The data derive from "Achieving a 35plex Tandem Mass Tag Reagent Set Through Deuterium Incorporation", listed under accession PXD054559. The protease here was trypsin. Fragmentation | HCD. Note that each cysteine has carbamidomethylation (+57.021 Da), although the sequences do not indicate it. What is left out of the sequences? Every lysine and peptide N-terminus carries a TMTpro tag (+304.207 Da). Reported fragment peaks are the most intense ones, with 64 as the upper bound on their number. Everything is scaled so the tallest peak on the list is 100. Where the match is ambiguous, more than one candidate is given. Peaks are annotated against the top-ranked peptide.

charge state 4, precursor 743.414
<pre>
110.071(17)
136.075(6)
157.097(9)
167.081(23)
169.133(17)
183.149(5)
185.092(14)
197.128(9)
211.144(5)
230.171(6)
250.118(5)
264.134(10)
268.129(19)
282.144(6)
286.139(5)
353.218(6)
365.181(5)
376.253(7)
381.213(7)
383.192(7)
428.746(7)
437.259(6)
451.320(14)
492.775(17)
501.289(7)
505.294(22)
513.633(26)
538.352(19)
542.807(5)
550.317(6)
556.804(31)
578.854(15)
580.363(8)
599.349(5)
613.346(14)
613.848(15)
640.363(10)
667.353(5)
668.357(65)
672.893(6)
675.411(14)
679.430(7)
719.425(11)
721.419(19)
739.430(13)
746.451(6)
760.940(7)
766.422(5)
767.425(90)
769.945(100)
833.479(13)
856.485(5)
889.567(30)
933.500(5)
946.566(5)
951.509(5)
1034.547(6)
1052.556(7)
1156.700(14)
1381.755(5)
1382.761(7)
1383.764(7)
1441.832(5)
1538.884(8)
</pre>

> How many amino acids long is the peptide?
Its length is 23 residues.

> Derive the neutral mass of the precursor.
First m/z − 1.00728, then × 4: 2969.627 Da.

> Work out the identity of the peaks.
451.32 -> y1+ | 538.35 -> y2+ | 675.41 -> y3+ | 746.45 -> y4+ | 833.48 -> y5+ | 946.57 -> y6+ | 1156.70 -> y8+ | 578.85 -> y8++ | 672.89 -> y10++ | 1441.83 -> y11+ | 721.42 -> y11++ | 1538.88 -> y12+ | 769.95 -> y12++ | 513.63 -> y12+++ | 640.36 -> y16+++ | 376.25 -> b1+ | 505.29 -> b2+ | 668.36 -> b3+ | 767.43 -> b4+ | 951.51 -> b6+ | 1052.56 -> b7+ | 760.94 -> y12-H2O++ | 933.50 -> b6-H2O+ | 1034.55 -> b7-H2O+ | 739.43 -> a4+ | 157.10 -> int(PS-CO) | 167.08 -> int(PS-H2O) | 169.13 -> int(VP-CO) | 183.15 -> int(PL-CO) | 185.09 -> int(PS) | 197.13 -> int(VP) | 211.14 -> int(PL) | 264.13 -> int(PSP-H2O) | 268.13 -> int(PST-H2O) | 282.14 -> int(PSP) | 286.14 -> int(PST) | 381.21 -> int(PSPV) | 383.19 -> int(PSTP) | 110.07 -> imm H | 136.08 -> imm Y

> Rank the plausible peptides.
#1 AEYVPSTPSPVPPSTPLLSAHSK (0.99)
Looks chimeric with: TLAEHQQLIPLVEK, charge 3, m/z 743.11; its peaks: 580.36 -> y2+ | 679.43 -> y3+ | 719.43 -> b4+ | 856.49 -> b5+ | 889.57 -> y5+